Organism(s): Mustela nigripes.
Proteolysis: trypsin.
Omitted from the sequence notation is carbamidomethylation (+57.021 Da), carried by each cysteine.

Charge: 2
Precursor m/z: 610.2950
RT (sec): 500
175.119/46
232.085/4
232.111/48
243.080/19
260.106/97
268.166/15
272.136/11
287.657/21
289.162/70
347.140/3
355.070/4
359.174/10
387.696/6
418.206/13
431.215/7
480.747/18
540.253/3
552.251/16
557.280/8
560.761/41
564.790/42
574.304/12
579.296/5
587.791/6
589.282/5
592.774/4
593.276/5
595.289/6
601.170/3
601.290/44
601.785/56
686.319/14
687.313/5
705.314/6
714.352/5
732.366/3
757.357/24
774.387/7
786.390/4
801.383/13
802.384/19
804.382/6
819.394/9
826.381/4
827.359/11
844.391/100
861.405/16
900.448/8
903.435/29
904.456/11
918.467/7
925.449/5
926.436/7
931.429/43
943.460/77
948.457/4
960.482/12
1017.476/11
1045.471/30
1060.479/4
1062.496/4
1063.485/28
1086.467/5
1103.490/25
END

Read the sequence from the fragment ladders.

Precursor at m/z 610.2950 and 2+, hence neutral mass 1218.575 Da.

Here is the y series, read from the C-terminus and starting from water plus a proton (19.018):
y1 175.119: +156.101 = R
y2 289.162: +114.043 = N
y3 418.206: +129.044 = E
y4 574.304: +156.098 = R
y6 774.387: +200.083 = perhaps A + E (order unknown)
y? 960.482: +186.095 = perhaps W, or S + V (order unknown)
Subtract the last y ion from the whole peptide (MH+): 259.10 = perhaps C(+57.02) + V, or M + Q (order unknown)

b series, read from the N-terminus, starting from a proton (1.007):
b2 260.106: +259.099 = perhaps C(+57.02) + V, or M + Q (order unknown)
b3 359.174: +99.068 = V
b? 802.384: +443.210 = residues not identified by this step
b? 931.429: +129.045 = E
b? 1045.471: +114.042 = N
End of the b ladder to MH+ - H2O: 156.10 = R

b 359.174 plus y 774.387 differs from the neutral mass plus two protons by 87.03 = S

Sequence with mass gaps: <259.099>VS<200.083>RENR.

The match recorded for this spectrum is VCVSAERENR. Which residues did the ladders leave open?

- VC[+57.0215]: calculated 259.099, observed 259.099
- AE: calculated 200.080, observed 200.083
Calculated mass 1218.578 Da; observed 1218.575 Da.

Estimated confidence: 99%
Labelled peaks: y1 = 175.119 | a2 = 232.111 | b2 = 260.106 | y2-NH3 = 272.136 | y2 = 289.162 | internal-CVS = 347.140 | b3 = 359.174 | y6²⁺ = 387.696 | y3 = 418.206 | y7²⁺ = 431.215 | y8²⁺ = 480.747 | y9-NH3²⁺ = 552.251 | y4-NH3 = 557.280 | y9²⁺ = 560.761 | y4 = 574.304 | precursor-H2O²⁺ = 601.290 | precursor-NH3²⁺ = 601.785 | y5-NH3 = 686.319 | y6-NH3 = 757.357 | y6 = 774.387 | b7 = 802.384 | y7-NH3 = 844.391 | a8 = 903.435 | b8 = 931.429 | y8-NH3 = 943.460 | y8 = 960.482 | a9 = 1017.476 | b9 = 1045.471 | y9-NH3 = 1103.490